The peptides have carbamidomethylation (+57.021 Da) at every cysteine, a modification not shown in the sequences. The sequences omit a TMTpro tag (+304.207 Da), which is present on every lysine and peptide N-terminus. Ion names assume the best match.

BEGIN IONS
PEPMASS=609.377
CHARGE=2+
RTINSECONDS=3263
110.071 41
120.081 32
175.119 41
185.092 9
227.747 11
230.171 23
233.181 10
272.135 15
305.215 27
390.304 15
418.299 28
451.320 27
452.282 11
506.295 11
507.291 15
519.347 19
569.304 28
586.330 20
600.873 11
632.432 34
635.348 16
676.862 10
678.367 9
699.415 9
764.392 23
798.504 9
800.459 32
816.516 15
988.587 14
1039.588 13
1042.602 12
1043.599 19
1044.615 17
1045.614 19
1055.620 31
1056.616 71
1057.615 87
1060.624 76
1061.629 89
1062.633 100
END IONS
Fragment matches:
| m/z | ion |
|---|---|
| 175.12 | y1 |
| 586.33 | y5 |
| 699.42 | y6 |
| 800.46 | y7 |
| 418.30 | b1 |
| 519.35 | b2 |
| 632.43 | b3 |
| 816.52 | b5 |
| 272.14 | y2-NH3 |
| 569.30 | y5-NH3 |
| 798.50 | b5-H2O |
| 390.30 | a1 |
| 600.87 | p-NH3++ |
| 305.22 | whole tag |
Peptide: ITLPSINR
Conf.: 0.90
Not ruled out: -
PTMs: only the fixed ones
Elemental formula: C48[13C]7H97N13[15N]2O15
Monoisotopic mass: 1216.7464 Da
Matched intensity: 28%
Backbone bonds with an ion: 5 of 7
Protein match: Triacylglycerol hydrolase DDHD2 (DDHD2, O94830)
Precursor neutral mass: 1216.739 Da

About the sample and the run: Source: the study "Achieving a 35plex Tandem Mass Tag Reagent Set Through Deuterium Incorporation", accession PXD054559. Source species: Homo sapiens. Sample conditions: material: cells. Digestion of the proteins employed trypsin. Precursors were fragmented using HCD.